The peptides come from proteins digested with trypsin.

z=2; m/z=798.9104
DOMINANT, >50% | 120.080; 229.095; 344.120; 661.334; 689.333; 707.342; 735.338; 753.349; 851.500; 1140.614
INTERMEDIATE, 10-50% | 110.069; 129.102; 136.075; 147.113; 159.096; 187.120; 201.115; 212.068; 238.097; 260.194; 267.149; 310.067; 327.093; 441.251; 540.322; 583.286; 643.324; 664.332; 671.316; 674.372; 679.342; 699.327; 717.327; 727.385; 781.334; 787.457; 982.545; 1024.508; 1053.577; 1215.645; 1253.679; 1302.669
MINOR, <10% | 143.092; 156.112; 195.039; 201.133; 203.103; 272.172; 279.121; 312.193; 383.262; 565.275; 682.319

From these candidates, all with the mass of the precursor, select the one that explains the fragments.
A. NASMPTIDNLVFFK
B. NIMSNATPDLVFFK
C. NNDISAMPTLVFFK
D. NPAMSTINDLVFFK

Result: C, NNDISAMPTLVFFK. b and y ions that find a matching peak: 3 for A, 3 for B, 10 for C and 3 for D.

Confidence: very strong
Matched peaks: imm F (120.080) | y1-H2O (129.102) | y1 (147.113) | b2-NH3 (212.068) | b2 (229.095) | internal PTL (312.193) | b3-NH3 (327.093) | b3 (344.120) | y3 (441.251) | y4 (540.322) | y7 (851.500) | y8 (982.545) | y9 (1053.577) | y10 (1140.614) | y11 (1253.679)